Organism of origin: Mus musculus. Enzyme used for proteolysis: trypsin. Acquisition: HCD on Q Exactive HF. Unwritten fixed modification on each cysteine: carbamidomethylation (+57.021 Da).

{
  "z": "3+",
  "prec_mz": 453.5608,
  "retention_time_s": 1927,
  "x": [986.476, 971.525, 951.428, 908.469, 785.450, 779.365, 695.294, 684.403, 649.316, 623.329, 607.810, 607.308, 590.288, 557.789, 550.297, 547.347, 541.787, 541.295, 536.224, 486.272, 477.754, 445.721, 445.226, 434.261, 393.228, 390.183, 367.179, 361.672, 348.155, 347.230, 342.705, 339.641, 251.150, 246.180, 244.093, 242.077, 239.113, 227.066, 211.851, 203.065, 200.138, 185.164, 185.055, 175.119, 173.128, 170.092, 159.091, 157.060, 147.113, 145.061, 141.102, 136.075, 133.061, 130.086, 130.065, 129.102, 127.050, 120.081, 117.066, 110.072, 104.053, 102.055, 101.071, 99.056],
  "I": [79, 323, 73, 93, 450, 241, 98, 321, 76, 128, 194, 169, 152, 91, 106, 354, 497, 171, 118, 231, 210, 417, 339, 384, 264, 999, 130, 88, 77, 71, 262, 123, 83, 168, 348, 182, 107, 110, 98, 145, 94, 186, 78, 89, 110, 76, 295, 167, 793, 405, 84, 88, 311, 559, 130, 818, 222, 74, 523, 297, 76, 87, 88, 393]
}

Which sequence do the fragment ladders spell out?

The neutral mass is 1357.661 Da for the 3+ precursor at m/z 453.5608.

y ions in order from the C-terminus, measured from water plus a proton (19.018):
y1 147.113: +128.095 = K
y2 246.180: +99.067 = V
y3 347.230: +101.050 = T
y4 434.261: +87.031 = S
y5 547.347: +113.086 = L/I
y6 684.403: +137.056 = H
y7 785.450: +101.047 = T
y8 971.525: +186.075 = W
Last y -> MH+ (whole peptide): 387.14 = an unread stretch

From these steps alone: <gap 387.14>WTHLSTVK. Any L could be I.

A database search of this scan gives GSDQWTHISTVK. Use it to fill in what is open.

387.14: GSDQ, 387.139 by calculation
The whole peptide comes to 1357.663 Da, against 1357.661 measured.

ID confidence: 0.99
Labelled peaks: y1 +K at 147.11, y2 +V at 246.18, y3 +T at 347.23, y4 +S at 434.26, y5 +I at 547.35, y6 +H at 684.40, y6(2+) at 342.71, y7 +T at 785.45, y7(2+) at 393.23, y8 +W at 971.53, y8(2+) at 486.27, y9(2+) +Q at 550.30, y10(2+) +D at 607.81, b2 +GS at 145.06, y1-18 at 129.10, y1-17 at 130.09, y8-17(2+) at 477.75, y9-18(2+) at 541.30, y9-17(2+) at 541.79, b2-18 at 127.05, b3-18 at 242.08, a2 at 117.07, SD-18 internal at 185.06, SD internal at 203.07, TH internal at 239.11, DQ internal at 244.09, HI internal at 251.15, imm. Q at 101.07, imm. H at 110.07, imm. W at 159.09